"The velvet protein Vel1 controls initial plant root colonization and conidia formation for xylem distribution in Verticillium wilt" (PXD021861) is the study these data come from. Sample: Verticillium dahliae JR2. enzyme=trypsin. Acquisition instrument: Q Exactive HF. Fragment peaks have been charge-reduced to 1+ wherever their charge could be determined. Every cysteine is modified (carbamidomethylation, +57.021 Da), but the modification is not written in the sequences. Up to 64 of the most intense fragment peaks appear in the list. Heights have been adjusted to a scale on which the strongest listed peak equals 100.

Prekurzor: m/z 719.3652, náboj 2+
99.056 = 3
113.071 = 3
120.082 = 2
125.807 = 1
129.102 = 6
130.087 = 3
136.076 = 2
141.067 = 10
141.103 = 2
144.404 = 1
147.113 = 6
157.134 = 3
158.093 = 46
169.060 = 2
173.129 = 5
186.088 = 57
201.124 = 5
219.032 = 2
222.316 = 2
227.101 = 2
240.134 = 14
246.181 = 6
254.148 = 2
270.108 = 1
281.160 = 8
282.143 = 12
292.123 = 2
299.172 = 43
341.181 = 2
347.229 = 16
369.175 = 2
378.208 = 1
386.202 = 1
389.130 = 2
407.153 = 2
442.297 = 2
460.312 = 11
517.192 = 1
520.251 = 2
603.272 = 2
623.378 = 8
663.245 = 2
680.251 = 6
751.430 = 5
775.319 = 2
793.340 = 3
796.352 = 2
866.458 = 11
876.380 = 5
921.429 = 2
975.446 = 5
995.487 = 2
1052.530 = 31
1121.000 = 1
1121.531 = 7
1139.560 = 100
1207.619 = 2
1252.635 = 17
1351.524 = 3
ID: NAISGEDQYLTVK [secure]
Modified residues: none
Elemental formula: C62H100N16O23
Intensity explained: 82%
Bonds covered: 11 of 12
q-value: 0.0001
Annotated peaks: 129.102 [y1-18], 130.087 [y1-17], 136.076 [Imm-Y], 147.113 [y1], 158.093 [a2], 169.060 [b2-17], 173.129 [internal IS-28], 186.088 [b2], 201.124 [internal IS], 246.181 [y2], 281.160 [b3-18], 282.143 [b3-17], 299.172 [b3], 347.229 [y3], 369.175 [b4-17], 386.202 [b4], 389.130 [internal SGED], 407.153 [internal DQY], 442.297 [y4-18], 460.312 [y4], 623.378 [y5], 751.430 [y6], 866.458 [y7], 995.487 [y8], 1052.530 [y9], 1121.531 [y10-18], 1139.560 [y10], 1252.635 [y11]